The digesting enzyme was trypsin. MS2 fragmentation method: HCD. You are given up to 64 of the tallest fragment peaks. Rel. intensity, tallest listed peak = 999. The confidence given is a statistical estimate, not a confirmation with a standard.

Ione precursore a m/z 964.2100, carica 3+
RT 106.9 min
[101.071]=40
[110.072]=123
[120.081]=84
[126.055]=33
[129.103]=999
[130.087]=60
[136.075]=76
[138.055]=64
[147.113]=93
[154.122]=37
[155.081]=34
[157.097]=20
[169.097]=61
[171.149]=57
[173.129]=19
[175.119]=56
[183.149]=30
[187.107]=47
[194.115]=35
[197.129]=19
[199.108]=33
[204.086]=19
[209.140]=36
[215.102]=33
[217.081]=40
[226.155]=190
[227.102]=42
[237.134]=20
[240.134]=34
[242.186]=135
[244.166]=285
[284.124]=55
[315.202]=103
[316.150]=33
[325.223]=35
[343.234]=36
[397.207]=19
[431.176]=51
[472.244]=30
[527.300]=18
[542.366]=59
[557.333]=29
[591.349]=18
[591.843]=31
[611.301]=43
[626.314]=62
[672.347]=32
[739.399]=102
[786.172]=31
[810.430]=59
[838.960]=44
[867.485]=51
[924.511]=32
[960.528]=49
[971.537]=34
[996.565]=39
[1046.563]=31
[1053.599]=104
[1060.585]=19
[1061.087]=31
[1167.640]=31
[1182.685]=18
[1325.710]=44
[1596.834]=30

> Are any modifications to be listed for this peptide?
No.

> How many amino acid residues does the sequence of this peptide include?
27 residues long.

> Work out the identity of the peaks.
y1: 147.113
y2: 244.166
y3: 315.202
y5: 542.366
y9: 996.565
y10: 1053.599
y10(2+): 527.300
y11(2+): 591.349
y18(2+): 960.528
y20(2+): 1060.585
y22(2+): 1167.640
b2: 242.186
b3: 343.234
b5: 557.333
b6: 672.347
b9: 971.537
b15: 1596.834
b20(2+): 1061.087
y1-18: 129.103
y1-17: 130.087
y2-18: 226.155
y16-18(2+): 838.960
b3-18: 325.223
int. GPE: 284.124
int. TDV: 316.150
int. GPEI: 397.207
int. TDVD: 431.176
int. PKVEGD: 626.314

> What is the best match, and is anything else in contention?
LKTDVDVSLPKVEGDLKGPEIDVKAPK, confident